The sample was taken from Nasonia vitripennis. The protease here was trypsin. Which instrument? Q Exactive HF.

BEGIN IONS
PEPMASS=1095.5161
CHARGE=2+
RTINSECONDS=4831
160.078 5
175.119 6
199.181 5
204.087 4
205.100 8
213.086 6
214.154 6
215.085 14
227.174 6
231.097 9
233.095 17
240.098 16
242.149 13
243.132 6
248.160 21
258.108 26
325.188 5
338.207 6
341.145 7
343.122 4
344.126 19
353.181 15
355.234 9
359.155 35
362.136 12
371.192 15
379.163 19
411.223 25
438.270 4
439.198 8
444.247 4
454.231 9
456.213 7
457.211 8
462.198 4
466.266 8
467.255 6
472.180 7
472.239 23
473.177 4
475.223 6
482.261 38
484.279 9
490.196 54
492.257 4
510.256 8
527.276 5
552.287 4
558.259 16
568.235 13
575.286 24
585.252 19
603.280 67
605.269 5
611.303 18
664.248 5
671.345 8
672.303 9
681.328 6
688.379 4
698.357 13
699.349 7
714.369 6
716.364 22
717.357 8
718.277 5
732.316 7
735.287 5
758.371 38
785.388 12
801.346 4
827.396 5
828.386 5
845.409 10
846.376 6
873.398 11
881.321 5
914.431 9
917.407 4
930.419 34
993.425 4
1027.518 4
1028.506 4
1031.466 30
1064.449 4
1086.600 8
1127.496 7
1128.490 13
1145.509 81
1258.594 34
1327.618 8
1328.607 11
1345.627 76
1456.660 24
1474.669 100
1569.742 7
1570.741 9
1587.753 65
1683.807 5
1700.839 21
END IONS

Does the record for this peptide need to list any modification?
No modifications to list.

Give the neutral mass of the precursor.
2189.018 Da, where the mass equals 2 times (m/z − 1.00728).

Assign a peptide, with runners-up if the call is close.
MTEQLIESINTGDFEAYTK (prob. 99%)

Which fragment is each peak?
y2 at 248.160; y3 at 411.223; y4 at 482.261; y5 at 611.303; y6 at 758.371; y7 at 873.398; y8 at 930.419; y9 at 1031.466; y10 at 1145.509; y11 at 1258.594; y12 at 1345.627; y13 at 1474.669; y14 at 1587.753; y15 at 1700.839; b2 at 233.095; b3 at 362.136; b4 at 490.196; b5 at 603.280; b6 at 716.364; b7 at 845.409; y10-H2O at 1127.496; y10-NH3 at 1128.490; y12-H2O at 1327.618; y12-NH3 at 1328.607; y13-H2O at 1456.660; y14-H2O at 1569.742; y15-NH3 at 1683.807; b2-H2O at 215.085; b3-H2O at 344.126; b6-H2O at 698.357; b7-H2O at 827.396; b7-NH3 at 828.386; b8-H2O at 914.431; b9-H2O at 1027.518; a2 at 205.100; a4 at 462.198; a5 at 575.286; int LI-CO at 199.181; int TE-H2O at 213.086; int QL-CO at 214.154; int LI at 227.174; int TE at 231.097; int EQ-H2O at 240.098; int QL at 242.149; int IE at 243.132; int EQ at 258.108; int TEQ-H2O at 341.145; int EQL-H2O at 353.181; int QLI at 355.234; int TEQ at 359.155; int EQL at 371.192; int TEQL at 472.239; int EQLI at 484.279; y14-H2O isotope at 1570.741

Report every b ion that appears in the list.
b2, b3, b4, b5, b6 and b7.